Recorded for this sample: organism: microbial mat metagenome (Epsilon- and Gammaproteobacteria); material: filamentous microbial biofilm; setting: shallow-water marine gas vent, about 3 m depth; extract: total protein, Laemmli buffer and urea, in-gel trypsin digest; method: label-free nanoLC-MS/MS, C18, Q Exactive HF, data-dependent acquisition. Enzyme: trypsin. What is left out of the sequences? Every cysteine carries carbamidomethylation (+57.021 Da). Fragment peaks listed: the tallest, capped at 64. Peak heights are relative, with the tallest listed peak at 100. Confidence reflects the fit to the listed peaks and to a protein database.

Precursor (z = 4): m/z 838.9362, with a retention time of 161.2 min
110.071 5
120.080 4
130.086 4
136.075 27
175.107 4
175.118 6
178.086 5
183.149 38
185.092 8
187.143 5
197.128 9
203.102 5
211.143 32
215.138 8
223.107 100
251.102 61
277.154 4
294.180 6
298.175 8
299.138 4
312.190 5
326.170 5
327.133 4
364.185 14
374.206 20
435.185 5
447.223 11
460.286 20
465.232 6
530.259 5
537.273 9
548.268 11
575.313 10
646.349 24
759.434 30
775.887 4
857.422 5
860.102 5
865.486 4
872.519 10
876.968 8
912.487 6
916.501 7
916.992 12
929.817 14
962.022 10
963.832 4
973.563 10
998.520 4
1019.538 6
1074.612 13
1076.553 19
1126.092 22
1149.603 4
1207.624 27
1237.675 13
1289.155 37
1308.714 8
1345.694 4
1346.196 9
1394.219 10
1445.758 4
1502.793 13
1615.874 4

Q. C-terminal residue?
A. R (arginine).

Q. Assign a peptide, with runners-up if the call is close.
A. SYITTPIYYVNDVAHIGHAYTTIIADTLAR
P(correct): 0.99

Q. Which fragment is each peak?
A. 110.071: imm. H, 136.075: imm. Y, 175.107: internal TT-CO, 175.118: y1, 183.149: internal PI-CO, 185.092: internal TT-H2O, 187.143: internal IT-CO, 197.128: internal IT-H2O, 203.102: internal TT, 211.143: internal PI, 215.138: internal IT, 223.107: a2, 251.102: b2, 277.154: internal YI, 294.180: internal TPI-H2O, 299.138: internal YY-CO, 312.190: internal TPI, 327.133: internal YY, 364.185: b3, 374.206: internal PIY, 447.223: b4-H2O, 460.286: y4, 465.232: b4, 548.268: b5-H2O, 575.313: y5, 646.349: y6, 759.434: y7, 872.519: y8, 876.968: y16^2, 912.487: y17^2, 929.817: y25^3, 962.022: y18^2, 973.563: y9, 1019.538: y19^2, 1074.612: y10, 1076.553: y20^2, 1126.092: y21^2, 1207.624: y22^2, 1237.675: y11, 1289.155: y23^2, 1308.714: y12, 1345.694: y24^2, 1346.196: y24^2+i, 1394.219: y25^2, 1445.758: y13, 1502.793: y14, 1615.874: y15

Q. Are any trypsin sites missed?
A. Count: 0.

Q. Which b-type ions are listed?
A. b2, b3 and b4.

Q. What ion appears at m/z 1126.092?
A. It is y21^2 at m/z 1126.092: the last 21 residues (VNDVAHIGHAYTTIIADTLAR), charge 2+.

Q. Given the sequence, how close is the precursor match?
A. From the calculated m/z, 838.9358, an error of +0.5 ppm follows.